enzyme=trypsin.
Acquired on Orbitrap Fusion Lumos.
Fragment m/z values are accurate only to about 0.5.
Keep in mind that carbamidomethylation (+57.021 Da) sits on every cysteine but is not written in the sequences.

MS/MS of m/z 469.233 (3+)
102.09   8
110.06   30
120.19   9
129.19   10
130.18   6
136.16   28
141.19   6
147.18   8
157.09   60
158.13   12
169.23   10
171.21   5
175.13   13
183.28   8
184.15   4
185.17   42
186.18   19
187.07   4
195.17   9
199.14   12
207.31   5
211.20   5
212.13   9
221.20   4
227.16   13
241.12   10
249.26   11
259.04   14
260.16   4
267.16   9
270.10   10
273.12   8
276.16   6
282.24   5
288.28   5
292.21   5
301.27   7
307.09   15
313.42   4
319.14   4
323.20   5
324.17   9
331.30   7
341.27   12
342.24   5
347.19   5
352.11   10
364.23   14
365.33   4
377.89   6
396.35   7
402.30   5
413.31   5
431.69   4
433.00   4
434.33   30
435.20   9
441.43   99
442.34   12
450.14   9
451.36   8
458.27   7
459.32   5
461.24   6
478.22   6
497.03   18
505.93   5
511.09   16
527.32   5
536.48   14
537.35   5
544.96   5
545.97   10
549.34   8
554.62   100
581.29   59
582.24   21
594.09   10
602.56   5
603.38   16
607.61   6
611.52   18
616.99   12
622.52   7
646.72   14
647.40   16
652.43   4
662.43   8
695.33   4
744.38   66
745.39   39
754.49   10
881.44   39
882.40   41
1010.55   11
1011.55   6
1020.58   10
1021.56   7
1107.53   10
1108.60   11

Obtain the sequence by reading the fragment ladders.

From precursor m/z 469.233 and charge 3+, the neutral mass comes to 1404.677 Da.

y-ion series, C-terminus onward, starting at 19.018 (water plus a proton):
y1 175.13: +156.11 = R
y2 276.16: +101.03 = T
y3 347.19: +71.03 = A
y4 434.33: +87.14 = S
y5 581.29: +146.96 = F
y6 744.38: +163.09 = Y
y7 881.44: +137.06 = H
y8 1010.55: +129.11 = E
y9 1107.53: +96.98 = P
Delta (MH+ - last y): 298.15 = residues left unassigned

We read the b series from the N-terminus, starting from a proton (1.007):
b2 185.17: +184.16 = a gap that fits A + L/I, or P + S (order open)
b4 396.35: +211.18 = a gap that fits N + P (order open)
b6 662.43: +266.08 = a gap that fits E + H (order open)

The complement of y 1107.53 lies 113.99 from b 185.17: N

Sequence with mass gaps: [184.16]NPEHYFSATR.

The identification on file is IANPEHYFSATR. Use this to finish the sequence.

IA accounts for the 184.16 gap (calc. 184.121).
Whole peptide: calculated 1404.679 Da, measured 1404.677.

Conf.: near certain
Interpreted peaks:
m/z 110.06: immonium H
m/z 120.19: immonium F
m/z 136.16: immonium Y
m/z 157.09: y1-H2O or a2
m/z 175.13: y1
m/z 185.17: b2
m/z 276.16: y2
m/z 347.19: y3
m/z 396.35: b4
m/z 413.31: b7^2
m/z 434.33: y4
m/z 435.20: y4 13C
m/z 441.43: y7^2
m/z 505.93: y8^2
m/z 554.62: y9^2
m/z 581.29: y5
m/z 582.24: y5 13C
m/z 611.52: y10^2
m/z 646.72: y11^2
m/z 662.43: b6
m/z 744.38: y6
m/z 745.39: y6 13C
m/z 881.44: y7
m/z 1010.55: y8
m/z 1011.55: y8 13C
m/z 1107.53: y9